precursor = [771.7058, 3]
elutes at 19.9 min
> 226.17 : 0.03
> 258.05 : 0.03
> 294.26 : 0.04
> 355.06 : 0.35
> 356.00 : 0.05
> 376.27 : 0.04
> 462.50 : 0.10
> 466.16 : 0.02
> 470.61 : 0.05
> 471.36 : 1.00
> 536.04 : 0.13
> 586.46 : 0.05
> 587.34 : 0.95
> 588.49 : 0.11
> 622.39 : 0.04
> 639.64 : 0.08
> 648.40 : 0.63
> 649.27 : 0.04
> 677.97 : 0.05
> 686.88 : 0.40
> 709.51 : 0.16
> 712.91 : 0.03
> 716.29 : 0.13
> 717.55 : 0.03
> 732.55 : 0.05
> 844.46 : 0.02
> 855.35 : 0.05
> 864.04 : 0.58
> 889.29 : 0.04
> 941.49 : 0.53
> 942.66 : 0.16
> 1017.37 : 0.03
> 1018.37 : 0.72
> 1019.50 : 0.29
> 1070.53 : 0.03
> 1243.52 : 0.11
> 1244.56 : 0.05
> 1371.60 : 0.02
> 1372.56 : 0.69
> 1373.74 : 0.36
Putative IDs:
1. [TMT6plex]-DNWEDEPQEPQEPNK[TMT6plex]: 0.99
Modified residues: a TMT 6/10/11-plex tag on the N-terminus and a TMT 6/10/11-plex tag on K15
Molecular formula: C94[13C]8H151N23[15N]2O36
Calculated mass: 2312.0963 Da
Mass error: -0.3 ppm
Share of listed intensity explained: 87%
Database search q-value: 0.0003
Source protein: WD repeat-containing protein 74 (WDR74, Q6RFH5)
Species: Homo sapiens
Assigned peaks: 376.27 [y1], 587.34 [y3], 294.26 [y3++], 716.29 [y4], 844.46 [y5], 941.49 [y6], 471.36 [y6++], 1070.53 [y7], 536.04 [y7++], 648.40 [y9++], 712.91 [y10++], 889.29 [b5], 1018.37 [b6], 1243.52 [b8], 622.39 [b8++], 1372.56 [b9], 686.88 [b9++], 864.04 [b12++], 677.97 [b9-H2O++], 639.64 [y9-H2O++ or y9-NH3++], 588.49 [y3 isotope], 942.66 [y6 isotope], 1019.50 [b6 isotope], 1244.56 [b8 isotope], 1373.74 [b9 isotope]

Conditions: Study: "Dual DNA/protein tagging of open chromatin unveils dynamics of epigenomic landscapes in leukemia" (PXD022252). Species of origin: Homo sapiens. Sample details: material: nuclear lysate; extract: streptavidin enrichment of biotin-tagged chromatin proteins. The digesting enzyme was trypsin. For these measurements the instrument was LTQ Orbitrap and fragmentation was done by CID. The fragment scans are low resolution (about ±0.5 m/z).